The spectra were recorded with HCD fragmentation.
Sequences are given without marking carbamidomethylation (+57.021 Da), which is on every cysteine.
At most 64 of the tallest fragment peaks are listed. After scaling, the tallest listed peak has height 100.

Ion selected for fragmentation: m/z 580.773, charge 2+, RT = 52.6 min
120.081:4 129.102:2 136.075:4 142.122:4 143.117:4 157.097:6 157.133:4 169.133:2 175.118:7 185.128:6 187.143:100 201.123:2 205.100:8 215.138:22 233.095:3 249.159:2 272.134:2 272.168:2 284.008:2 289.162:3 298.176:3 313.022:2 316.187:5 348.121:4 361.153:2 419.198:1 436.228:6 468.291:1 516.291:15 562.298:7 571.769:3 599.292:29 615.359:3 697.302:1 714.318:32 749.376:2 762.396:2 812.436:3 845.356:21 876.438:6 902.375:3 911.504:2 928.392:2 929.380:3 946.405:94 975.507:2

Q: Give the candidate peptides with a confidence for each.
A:
  TITMDYFNR | 0.99

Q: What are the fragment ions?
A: imm. F 120.081 | imm. Y 136.075 | y1 175.118 | a2 187.143 | int. TM-CO 205.100 | b2 215.138 | int. TM 233.095 | y2-NH3 272.134 | y2 289.162 | b3-H2O 298.176 | b3 316.187 | int. TMD 348.121 | y3-NH3 419.198 | y3 436.228 | p-H2O++ 571.769 | y4 599.292 | y5 714.318 | y6 845.356 | y7-H2O 928.392 | y7-NH3 929.380 | y7 946.405

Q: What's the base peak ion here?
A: The peak at m/z 187.143 comes from a2, that is, the first 2 residues (TI), charge 1+, minus CO.